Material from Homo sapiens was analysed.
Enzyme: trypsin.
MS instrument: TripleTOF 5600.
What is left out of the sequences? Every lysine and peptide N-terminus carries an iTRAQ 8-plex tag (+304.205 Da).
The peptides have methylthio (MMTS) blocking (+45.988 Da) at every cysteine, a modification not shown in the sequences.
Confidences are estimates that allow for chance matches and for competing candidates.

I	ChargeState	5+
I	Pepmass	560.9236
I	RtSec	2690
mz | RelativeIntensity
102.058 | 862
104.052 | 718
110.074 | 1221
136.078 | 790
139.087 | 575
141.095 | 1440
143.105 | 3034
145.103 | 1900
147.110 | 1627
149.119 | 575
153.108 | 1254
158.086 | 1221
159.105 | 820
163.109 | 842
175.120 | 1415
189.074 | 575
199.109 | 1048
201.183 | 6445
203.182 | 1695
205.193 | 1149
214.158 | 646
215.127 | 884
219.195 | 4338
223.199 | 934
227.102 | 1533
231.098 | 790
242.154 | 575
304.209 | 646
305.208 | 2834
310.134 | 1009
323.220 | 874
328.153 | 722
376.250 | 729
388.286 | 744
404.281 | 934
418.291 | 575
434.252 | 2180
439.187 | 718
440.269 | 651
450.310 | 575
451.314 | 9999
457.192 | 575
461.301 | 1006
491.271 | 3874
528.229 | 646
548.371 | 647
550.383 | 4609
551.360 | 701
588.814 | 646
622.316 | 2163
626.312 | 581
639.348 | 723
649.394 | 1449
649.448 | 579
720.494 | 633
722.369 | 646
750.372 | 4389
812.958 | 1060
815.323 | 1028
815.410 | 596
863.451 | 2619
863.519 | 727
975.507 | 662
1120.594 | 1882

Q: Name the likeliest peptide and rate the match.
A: EGMQLISEKPETEAVVK (confident)

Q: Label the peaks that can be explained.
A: y1 451.314; y2 550.383; y3 649.448; y4 720.494; b1 434.252; b2 491.271; b3 622.316; b4 750.372; b5 863.451; b9++ 812.958; int. PETE 457.192; int. PETEA 528.229; imm M 104.052; cleaved tag 305.208